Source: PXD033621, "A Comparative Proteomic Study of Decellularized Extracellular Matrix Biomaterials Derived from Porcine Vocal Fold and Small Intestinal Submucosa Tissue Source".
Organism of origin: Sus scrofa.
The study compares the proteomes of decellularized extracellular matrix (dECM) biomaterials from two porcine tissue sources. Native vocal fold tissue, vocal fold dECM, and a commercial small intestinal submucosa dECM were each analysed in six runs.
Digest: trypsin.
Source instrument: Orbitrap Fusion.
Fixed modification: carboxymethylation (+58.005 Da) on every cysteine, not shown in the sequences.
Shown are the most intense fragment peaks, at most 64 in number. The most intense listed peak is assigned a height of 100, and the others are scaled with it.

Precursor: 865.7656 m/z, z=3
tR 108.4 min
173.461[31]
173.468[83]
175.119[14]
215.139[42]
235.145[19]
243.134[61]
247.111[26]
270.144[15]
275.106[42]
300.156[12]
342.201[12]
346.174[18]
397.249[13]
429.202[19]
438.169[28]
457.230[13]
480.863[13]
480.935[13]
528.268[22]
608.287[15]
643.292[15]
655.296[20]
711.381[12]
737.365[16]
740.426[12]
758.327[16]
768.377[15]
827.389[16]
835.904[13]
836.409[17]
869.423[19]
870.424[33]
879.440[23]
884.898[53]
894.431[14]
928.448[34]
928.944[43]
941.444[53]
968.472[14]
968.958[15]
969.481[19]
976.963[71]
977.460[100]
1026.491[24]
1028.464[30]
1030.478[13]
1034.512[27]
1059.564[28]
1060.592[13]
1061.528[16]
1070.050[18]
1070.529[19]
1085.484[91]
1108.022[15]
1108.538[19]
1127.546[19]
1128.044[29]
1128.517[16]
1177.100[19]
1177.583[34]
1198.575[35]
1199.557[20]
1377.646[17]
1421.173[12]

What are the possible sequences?
1. LEVDAIVNAANSSLLGGGGVDGCIHR | 99%

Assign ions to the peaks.
y1+ = 175.119; a2+ = 215.139; b2+ = 243.134; internal-DAI = 300.156; b3+ = 342.201; y7++ = 429.202; b4+ = 457.230; b5+ = 528.268; y5+ = 643.292; b7+ = 740.426; y6+ = 758.327; y17-NH3++ = 827.389; y17++ = 835.904; y17++ isotope = 836.409; y19++ = 928.448; y19++ isotope = 928.944; y20-H2O++ = 968.958; y10+ = 1028.464; y21++ = 1034.512; y22-NH3++ = 1061.528; y22++ = 1070.050; y11+ = 1085.484; y23++ = 1127.546; y23++ isotope = 1128.044; y24++ = 1177.100; y12+ = 1198.575

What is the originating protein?
O-acetyl-ADP-ribose deacetylase MACROD1 (A0A480L5M1), residues 164 to 189; the same sequence is also encoded elsewhere (other genes: 2).